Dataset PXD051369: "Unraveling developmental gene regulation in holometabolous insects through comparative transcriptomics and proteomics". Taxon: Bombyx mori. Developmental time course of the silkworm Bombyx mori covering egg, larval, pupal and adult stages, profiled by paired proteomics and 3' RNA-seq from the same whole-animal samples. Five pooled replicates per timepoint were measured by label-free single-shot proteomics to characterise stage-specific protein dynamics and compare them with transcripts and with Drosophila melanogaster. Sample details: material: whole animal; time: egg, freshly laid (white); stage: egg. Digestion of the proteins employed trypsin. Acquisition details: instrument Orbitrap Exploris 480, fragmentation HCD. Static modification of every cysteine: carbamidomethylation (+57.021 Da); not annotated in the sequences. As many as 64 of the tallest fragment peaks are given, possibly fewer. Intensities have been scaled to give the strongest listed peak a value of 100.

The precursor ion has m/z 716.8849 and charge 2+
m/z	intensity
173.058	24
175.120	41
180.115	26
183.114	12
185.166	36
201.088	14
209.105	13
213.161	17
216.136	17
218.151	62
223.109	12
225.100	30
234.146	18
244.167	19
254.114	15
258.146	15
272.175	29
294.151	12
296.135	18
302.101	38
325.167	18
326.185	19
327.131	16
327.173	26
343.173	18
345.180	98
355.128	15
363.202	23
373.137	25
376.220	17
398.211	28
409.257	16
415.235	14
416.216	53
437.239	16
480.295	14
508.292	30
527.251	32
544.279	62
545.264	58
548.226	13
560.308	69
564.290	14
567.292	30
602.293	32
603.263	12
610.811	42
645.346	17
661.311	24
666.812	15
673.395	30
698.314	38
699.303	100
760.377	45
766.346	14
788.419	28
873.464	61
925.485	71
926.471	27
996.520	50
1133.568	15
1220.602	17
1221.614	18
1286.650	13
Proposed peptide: VISHAHDLPSSAAK
Probability correct: 0.99
Mods: none | Elemental formula: C62H101N19O20 | Calculated monoisotopic mass: 1431.7470 Da | Mass error: +5.7 ppm | Explained intensity: 40% | Bond coverage: 10 of 13 | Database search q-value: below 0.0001 | Stretches of unproven order: V1-I2, P9-S10, S11-A12
Ion assignments:
173.058	24	unknown
175.120	41	unknown
180.115	26	unknown
183.114	12	unknown
185.166	36	a2
201.088	14	unknown
209.105	13	unknown
213.161	17	b2
216.136	17	unknown
218.151	62	y2
223.109	12	unknown
225.100	30	unknown
234.146	18	unknown
244.167	19	unknown
254.114	15	unknown
258.146	15	unknown
272.175	29	unknown
294.151	12	unknown
296.135	18	int(SHA)
302.101	38	unknown
325.167	18	unknown
326.185	19	unknown
327.131	16	unknown
327.173	26	unknown
343.173	18	unknown
345.180	98	unknown
355.128	15	unknown
363.202	23	unknown
373.137	25	unknown
376.220	17	y4
398.211	28	unknown
409.257	16	unknown
415.235	14	unknown
416.216	53	unknown
437.239	16	b8^2
480.295	14	a5
508.292	30	b5
527.251	32	unknown
544.279	62	unknown
545.264	58	unknown
548.226	13	unknown
560.308	69	y6
564.290	14	unknown
567.292	30	y11^2
602.293	32	y12-NH3^2
603.263	12	unknown
610.811	42	y12^2
645.346	17	b6
661.311	24	unknown
666.812	15	unknown
673.395	30	y7
698.314	38	unknown
699.303	100	unknown
760.377	45	b7
766.346	14	unknown
788.419	28	y8
873.464	61	b8
925.485	71	y9
926.471	27	unknown
996.520	50	y10
1133.568	15	y11
1220.602	17	y12
1221.614	18	y12 iso1
1286.650	13	b13